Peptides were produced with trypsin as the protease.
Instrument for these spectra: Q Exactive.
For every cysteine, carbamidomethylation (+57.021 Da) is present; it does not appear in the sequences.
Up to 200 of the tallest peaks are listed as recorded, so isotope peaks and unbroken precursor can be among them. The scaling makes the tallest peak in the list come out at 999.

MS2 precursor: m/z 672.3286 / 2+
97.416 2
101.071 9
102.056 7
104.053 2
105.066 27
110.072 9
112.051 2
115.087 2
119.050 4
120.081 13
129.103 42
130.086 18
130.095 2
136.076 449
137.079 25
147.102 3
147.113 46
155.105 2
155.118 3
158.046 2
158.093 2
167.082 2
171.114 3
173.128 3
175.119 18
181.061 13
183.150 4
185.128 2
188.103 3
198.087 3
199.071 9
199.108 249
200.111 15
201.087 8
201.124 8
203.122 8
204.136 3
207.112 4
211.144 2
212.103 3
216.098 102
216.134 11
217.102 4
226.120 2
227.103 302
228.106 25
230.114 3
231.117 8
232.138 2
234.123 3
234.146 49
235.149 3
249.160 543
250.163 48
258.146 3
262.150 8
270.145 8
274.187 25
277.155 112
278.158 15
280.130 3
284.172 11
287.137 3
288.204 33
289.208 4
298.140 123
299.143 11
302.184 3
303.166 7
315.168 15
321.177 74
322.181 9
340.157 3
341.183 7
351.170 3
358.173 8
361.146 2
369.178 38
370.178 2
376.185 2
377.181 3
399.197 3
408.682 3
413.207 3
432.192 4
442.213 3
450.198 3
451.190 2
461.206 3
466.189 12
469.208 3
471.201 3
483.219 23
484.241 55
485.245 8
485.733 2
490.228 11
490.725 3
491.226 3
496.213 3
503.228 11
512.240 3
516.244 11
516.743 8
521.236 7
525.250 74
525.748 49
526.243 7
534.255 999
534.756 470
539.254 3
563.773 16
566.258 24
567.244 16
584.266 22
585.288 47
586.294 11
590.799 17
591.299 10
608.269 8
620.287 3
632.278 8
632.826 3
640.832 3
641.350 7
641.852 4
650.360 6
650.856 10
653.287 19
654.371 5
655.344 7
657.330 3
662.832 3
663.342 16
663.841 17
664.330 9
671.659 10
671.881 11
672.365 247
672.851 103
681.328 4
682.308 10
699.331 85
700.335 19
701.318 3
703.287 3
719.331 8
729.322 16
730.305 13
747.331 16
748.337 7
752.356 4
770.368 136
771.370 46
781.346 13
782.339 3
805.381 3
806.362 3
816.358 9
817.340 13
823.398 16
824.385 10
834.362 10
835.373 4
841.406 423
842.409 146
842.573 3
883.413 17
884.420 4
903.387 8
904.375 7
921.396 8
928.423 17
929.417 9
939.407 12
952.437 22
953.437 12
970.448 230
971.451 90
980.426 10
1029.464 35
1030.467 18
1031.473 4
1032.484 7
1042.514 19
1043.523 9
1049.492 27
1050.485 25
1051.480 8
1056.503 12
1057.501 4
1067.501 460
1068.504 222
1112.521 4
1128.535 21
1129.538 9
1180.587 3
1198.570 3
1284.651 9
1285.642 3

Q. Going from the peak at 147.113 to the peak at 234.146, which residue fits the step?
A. Taking the difference yields 87.033, in agreement with serine (S), residue mass 87.032.

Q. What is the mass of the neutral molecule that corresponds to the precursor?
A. It is 1342.643 Da, since (m/z − 1.00728) × 2 gives that value.

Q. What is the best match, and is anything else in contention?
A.
1. YLPEAANTYSSK	near certain, 99%

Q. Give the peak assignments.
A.
534.255: y_10++
249.160: a_2
534.756: y_10++ M+1
1067.501: y_10
136.076: immonium Y
841.406: y_8
227.103: int(PE)
199.108: int(PE-CO)
970.448: y_9
1068.504: y_10 M+1
842.409: y_8 M+1
770.368: y_7
298.140: int(PEA)
277.155: b_2
971.451: y_9 M+1
699.331: y_6
321.177: y_3
525.250: y_10-H2O++
484.241: y_4
234.146: y_2
525.748: y_10-H2O++ M+1
250.163: a_2 M+1
585.288: y_5
771.370: y_7 M+1
147.113: y_1
129.103: y_1-H2O
369.178: int(PEAA)
1049.492: y_10-H2O
1050.485: y_10-H2O M+1
137.079: immonium Y M+1
228.106: int(PE) M+1
483.219: int(PEAAN)
952.437: y_9-H2O
584.266: int(PEAANT)
700.335: y_6 M+1
130.086: y_1-NH3
590.799: y_11++
823.398: y_8-H2O
200.111: int(PE-CO) M+1
278.158: b_2 M+1
466.189: int(NTYS)
953.437: y_9-H2O M+1
216.134: y_2-H2O
299.143: int(PEA) M+1
586.294: y_5 M+1
682.308: y_6-NH3
824.385: y_8-NH3
591.299: y_11++ M+1
322.181: y_3 M+1
1051.480: y_10-H2O M+2
201.087: int(EA)
485.245: y_4 M+1
358.173: int(AANT)
526.243: y_10-H2O++ M+2
102.056: immonium E
303.166: y_3-H2O
752.356: y_7-H2O
183.150: int(LP-CO)
235.149: y_2 M+1
1180.587: y_11
280.130: int(PEA-H2O)
287.137: int(ANT)
450.198: int(ANTY)
370.178: int(PEAA) M+1
211.144: int(LP)
Probably mixed in: SQVTFQYNNDK (2+), giving b_2 216.098, b_3 315.168, y_3 376.185, y_4 490.228, y_5 653.287, y_6 781.346, y_7 928.423, y_8 1029.464, y_9 1128.535